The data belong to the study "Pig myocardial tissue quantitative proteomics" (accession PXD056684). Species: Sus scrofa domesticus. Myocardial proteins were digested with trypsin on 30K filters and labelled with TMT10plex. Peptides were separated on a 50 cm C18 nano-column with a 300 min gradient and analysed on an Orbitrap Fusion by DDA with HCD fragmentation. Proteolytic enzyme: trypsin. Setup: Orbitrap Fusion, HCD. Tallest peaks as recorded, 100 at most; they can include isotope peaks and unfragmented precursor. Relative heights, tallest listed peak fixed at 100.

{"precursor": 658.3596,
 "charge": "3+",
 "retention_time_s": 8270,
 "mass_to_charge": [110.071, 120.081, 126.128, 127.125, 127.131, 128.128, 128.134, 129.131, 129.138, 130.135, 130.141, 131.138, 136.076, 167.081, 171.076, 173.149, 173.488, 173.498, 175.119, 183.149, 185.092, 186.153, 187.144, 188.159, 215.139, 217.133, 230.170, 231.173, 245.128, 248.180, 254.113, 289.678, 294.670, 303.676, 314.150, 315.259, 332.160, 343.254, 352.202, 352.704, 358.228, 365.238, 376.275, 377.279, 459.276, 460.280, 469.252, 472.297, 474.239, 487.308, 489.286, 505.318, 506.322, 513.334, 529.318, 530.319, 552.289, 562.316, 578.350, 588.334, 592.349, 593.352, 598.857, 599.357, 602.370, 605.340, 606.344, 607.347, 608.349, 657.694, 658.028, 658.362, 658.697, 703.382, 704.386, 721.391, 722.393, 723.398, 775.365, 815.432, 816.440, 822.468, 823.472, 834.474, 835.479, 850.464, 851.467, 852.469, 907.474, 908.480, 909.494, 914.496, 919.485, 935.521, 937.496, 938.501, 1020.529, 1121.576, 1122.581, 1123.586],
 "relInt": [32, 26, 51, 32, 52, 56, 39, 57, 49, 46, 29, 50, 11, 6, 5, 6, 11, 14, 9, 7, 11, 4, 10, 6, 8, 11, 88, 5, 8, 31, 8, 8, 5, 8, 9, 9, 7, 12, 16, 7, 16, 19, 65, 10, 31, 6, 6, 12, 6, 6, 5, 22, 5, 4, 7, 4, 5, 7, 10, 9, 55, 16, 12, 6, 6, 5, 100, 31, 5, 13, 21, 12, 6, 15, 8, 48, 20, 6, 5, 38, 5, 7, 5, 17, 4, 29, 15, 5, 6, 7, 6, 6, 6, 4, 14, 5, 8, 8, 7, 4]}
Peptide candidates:
  (tmt)-QTFPFSTTIESEK(tmt) [secure]
Elemental formula: C84[13C]8H143N17[15N]2O28
Theoretical neutral mass: 1972.0559 Da
Matched intensity: 74%
Bond coverage: 11 of 12
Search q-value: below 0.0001
Protein: Small membrane A-kinase anchor protein (C15H2orf88, A0A8D0SAJ7)
Protein's organism: Sus scrofa
Order not fixed by the main ion series: P4-F5
Fragment matches:
F immonium 120.081
tag reporter 126.128
tag reporter 127.125
tag reporter 127.131
tag reporter 128.128
tag reporter 128.134
tag reporter 129.131
tag reporter 129.138
tag reporter 130.135
tag reporter 130.141
tag reporter 131.138
internal-TI-CO 187.144
internal-TI 215.139
internal-FP-CO 217.133
intact tag 230.170
intact tag 13C 231.173
internal-FP 245.128
internal-PFS-H2O 314.150
internal-PFS 332.160
b1 358.228
y1 376.275
y1 13C 377.279
b2 459.276
b2 13C 460.280
y2-H2O 487.308
y2 505.318
y2 13C 506.322
a3 578.350
b3-H2O 588.334
y3 592.349
y3 13C 593.352
b3 606.344
b3 13C 607.347
b3 13C2 608.349
prec+++ 658.362
prec+++ 13C 658.697
y4-H2O 703.382
y4-H2O 13C 704.386
y4 721.391
y4 13C 722.393
y4 13C2 723.398
a5 822.468
a5 13C 823.472
y5 834.474
y5 13C 835.479
b5 850.464
b5 13C 851.467
b5 13C2 852.469
b6-H2O 919.485
y6 935.521
b6 937.496
b6 13C 938.501
b7-H2O 1020.529
b8-H2O 1121.576
b8-H2O 13C 1122.581
b8-H2O 13C2 1123.586